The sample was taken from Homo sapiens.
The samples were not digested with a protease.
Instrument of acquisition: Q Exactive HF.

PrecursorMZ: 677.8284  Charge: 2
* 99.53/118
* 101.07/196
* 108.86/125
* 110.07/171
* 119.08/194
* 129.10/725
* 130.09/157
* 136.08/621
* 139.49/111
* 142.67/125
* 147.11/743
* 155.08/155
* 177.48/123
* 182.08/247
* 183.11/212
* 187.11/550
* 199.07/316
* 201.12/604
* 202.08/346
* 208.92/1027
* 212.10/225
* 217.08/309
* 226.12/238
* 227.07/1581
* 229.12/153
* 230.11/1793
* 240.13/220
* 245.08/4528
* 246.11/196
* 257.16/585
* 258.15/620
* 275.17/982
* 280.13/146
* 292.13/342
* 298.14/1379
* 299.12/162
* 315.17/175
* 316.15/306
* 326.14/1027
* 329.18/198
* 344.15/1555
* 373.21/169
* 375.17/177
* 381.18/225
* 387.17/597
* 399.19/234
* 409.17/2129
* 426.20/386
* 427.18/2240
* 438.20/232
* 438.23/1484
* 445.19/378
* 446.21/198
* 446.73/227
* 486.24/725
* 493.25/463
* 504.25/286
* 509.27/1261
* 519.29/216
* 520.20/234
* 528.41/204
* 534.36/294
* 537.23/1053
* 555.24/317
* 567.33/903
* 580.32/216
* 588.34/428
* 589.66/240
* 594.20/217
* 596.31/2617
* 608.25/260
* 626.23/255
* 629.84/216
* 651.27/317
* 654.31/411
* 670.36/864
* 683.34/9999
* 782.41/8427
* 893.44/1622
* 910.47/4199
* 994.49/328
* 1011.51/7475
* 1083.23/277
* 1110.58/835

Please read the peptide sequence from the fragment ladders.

At charge 2+, a precursor m/z of 677.8284 gives a neutral mass of 1353.642 Da.

The y series is read from the C-terminus and starts from water plus a proton (19.018):
y1 147.11: +128.09 = K
y2 275.17: +128.06 = Q
y3 438.23: +163.06 = Y
y4 509.27: +71.04 = A
y5 596.31: +87.04 = S
y6 683.34: +87.03 = S
y7 782.41: +99.07 = V
y8 910.47: +128.06 = Q
y9 1011.51: +101.04 = T
y10 1110.58: +99.07 = V
From the last y ion to the intact peptide (MH+): 244.07 = a gap that fits D + E, or M(+15.99) + P (order open)

With a proton (1.007) as the starting point, the b ladder from the N-terminus reads:
b2 245.08: +244.07 = a gap that fits D + E, or M(+15.99) + P (order open)
b3 344.15: +99.07 = V
b4 445.19: +101.04 = T

The steps fix <gap 244.07>VTQVSSAYQK, where a mass stands for residues that they leave open.

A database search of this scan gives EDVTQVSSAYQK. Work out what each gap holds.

ED accounts for the 244.07 gap (calc. 244.070).
Total: 1353.641 Da calculated, 1353.642 Da from the precursor.

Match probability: 0.99
Peak assignments:
- 101.07: imm(Q)
- 129.10: y1-H2O
- 130.09: y1-NH3
- 136.08: imm(Y)
- 147.11: y1
- 183.11: VT-H2O internal
- 187.11: VS internal
- 201.12: VT internal
- 212.10: TQ-H2O internal
- 217.08: a2
- 227.07: b2-H2O
- 230.11: TQ internal
- 245.08: b2
- 246.11: SSA internal
- 257.16: y2-H2O
- 258.15: y2-NH3
- 275.17: y2
- 292.13: YQ internal
- 315.17: QVS internal
- 316.15: a3
- 326.14: b3-H2O
- 329.18: VTQ internal
- 344.15: b3
- 409.17: SSAY internal
- 427.18: b4-H2O
- 438.23: y3
- 445.19: b4
- 446.73: y8-H2O++
- 509.27: y4
- 555.24: b5-H2O
- 596.31: y5
- 654.31: b6-H2O
- 683.34: y6
- 782.41: y7
- 893.44: y8-NH3
- 910.47: y8
- 994.49: y9-NH3
- 1011.51: y9
- 1110.58: y10